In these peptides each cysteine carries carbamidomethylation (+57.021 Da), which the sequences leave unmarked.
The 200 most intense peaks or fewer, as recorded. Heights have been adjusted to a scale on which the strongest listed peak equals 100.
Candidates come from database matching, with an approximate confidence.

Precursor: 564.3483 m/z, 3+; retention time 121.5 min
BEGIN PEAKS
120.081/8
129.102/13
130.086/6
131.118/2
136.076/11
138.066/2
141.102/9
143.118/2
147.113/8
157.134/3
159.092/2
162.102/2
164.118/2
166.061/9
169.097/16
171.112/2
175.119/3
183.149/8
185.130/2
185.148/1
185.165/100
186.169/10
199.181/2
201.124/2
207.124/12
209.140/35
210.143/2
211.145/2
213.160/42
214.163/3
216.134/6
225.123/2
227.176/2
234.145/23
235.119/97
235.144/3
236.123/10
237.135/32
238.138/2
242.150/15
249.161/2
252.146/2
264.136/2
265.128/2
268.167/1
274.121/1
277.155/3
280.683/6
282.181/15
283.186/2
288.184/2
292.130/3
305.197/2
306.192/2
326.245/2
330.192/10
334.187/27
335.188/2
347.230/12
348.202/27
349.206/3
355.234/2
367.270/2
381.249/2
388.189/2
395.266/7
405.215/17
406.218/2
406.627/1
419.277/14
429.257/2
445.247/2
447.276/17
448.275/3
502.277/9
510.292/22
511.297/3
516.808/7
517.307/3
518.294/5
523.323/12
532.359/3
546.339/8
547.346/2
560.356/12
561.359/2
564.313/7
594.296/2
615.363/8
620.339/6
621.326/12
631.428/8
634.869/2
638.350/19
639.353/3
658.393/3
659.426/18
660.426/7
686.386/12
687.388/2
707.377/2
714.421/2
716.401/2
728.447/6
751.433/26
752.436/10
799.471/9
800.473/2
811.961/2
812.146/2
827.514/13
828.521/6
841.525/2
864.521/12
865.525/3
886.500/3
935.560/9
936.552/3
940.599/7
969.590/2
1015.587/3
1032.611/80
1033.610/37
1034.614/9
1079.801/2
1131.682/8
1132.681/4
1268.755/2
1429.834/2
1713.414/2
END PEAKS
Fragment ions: 147.113 is y1 +K; 234.145 is y2 +S; 347.230 is y3 +L; 510.292 is y4 +Y; 638.350 is y5 +Q; 751.433 is y6 +L; 864.521 is y7 +I; 935.560 is y8 +A; 1032.611 is y9 +P; 516.808 is y9++; 1131.682 is y10 +V; 634.869 is y11++ +H; 213.160 is b2 +LV; 326.245 is b3 +L; 560.356 is b5 +PH; 280.683 is b5++; 659.426 is b6 +V; 827.514 is b8 +PA; 940.599 is b9 +I; 129.102 is y1-H2O; 130.086 is y1-NH3; 216.134 is y2-H2O; 620.339 is y5-H2O; 621.326 is y5-NH3; 1015.587 is y9-NH3; 185.165 is a2; 532.359 is a5; 631.428 is a6; 141.102 is internal PA-CO; 157.134 is internal AI-CO; 169.097 is internal PA; 183.149 is internal LP-CO; 185.130 is internal AI; 199.181 is internal IL-CO; 201.124 is internal LS; 207.124 is internal PH-CO; 209.140 is internal HV-CO; 211.145 is internal LP; 227.176 is internal IL; 235.119 is internal PH; 237.135 is internal HV; 242.150 is internal LQ; 249.161 is internal YL-CO; 264.136 is internal QY-CO; 268.167 is internal VPA; 277.155 is internal YL; 282.181 is internal PAI; 292.130 is internal QY; 334.187 is internal PHV; 348.202 is internal LPH; 355.234 is internal ILQ; 381.249 is internal VPAI; 395.266 is internal PAIL; 405.215 is internal LQY; 502.277 is internal PHVPA; 518.294 is internal ILQY; 523.323 is internal PAILQ; 615.363 is internal PHVPAI; 686.386 is internal PAILQY; 136.076 is imm(Y); 186.169 is a2 isotope; 210.143 is internal HV-CO isotope; 214.163 is b2 isotope; 236.123 is internal PH isotope; 238.138 is internal HV isotope; 283.186 is internal PAI isotope; 335.188 is internal PHV isotope; 349.206 is internal LPH isotope; 406.218 is internal LQY isotope; 511.297 is y4 isotope; 517.307 is y9++ isotope; 561.359 is b5 isotope; 639.353 is y5 isotope; 660.426 is b6 isotope; 687.388 is internal PAILQY isotope; 752.436 is y6 isotope; 828.521 is b8 isotope; 865.525 is y7 isotope; 1033.610 is y9 isotope; 1034.614 is y9 2nd isotope; 1132.681 is y10 isotope
Peptide matches:
- LVLPHVPAILQYLSK, near certain, 99%
PTMs: none | Elemental formula: C82H135N19O19 | Calculated mass: 1690.0182 Da | Error: +2.9 ppm | Share of listed intensity explained: 86% | Protein's organism: Mus musculus | Precursor neutral mass: 1690.023 Da | Order not fixed by the main ion series: L1-V2

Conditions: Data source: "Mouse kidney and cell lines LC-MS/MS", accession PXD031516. Species sampled: Mus musculus. Conditions of this sample: genotype: wild type. Digested with trypsin. Ion dissociation was performed by HCD.